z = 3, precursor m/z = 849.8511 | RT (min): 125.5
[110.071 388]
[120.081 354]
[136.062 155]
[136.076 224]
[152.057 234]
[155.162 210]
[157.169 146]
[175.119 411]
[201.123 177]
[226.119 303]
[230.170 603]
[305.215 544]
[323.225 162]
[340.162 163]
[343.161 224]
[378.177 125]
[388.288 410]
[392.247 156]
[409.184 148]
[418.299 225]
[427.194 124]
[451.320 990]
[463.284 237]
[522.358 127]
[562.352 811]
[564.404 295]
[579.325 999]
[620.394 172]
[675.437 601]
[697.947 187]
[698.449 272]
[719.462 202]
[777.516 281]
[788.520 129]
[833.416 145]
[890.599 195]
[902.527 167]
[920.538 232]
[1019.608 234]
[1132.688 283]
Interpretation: (tmtpro)-ITTVNSVLPQNSVLGGVLK(tmtpro)
How sure: 99%
Modifications: a TMTpro tag on the N-terminus and a TMTpro tag on K19
Fragment annotation:
m/z 305.215: whole tag
m/z 340.162: PQN internal
m/z 418.299: b1
m/z 427.194: PQNS internal
m/z 451.320: y1
m/z 564.404: y2
m/z 620.394: b3
m/z 719.462: b4
m/z 777.516: y5
m/z 890.599: y6
m/z 902.527: b6-18
m/z 920.538: b6
m/z 1019.608: b7
m/z 1132.688: b8

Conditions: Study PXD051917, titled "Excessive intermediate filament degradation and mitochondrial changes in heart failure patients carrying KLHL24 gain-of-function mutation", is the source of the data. This one is from Homo sapiens. Enzymatic digestion was performed using trypsin. Fragmentation: HCD; instrument: Orbitrap Exploris 480.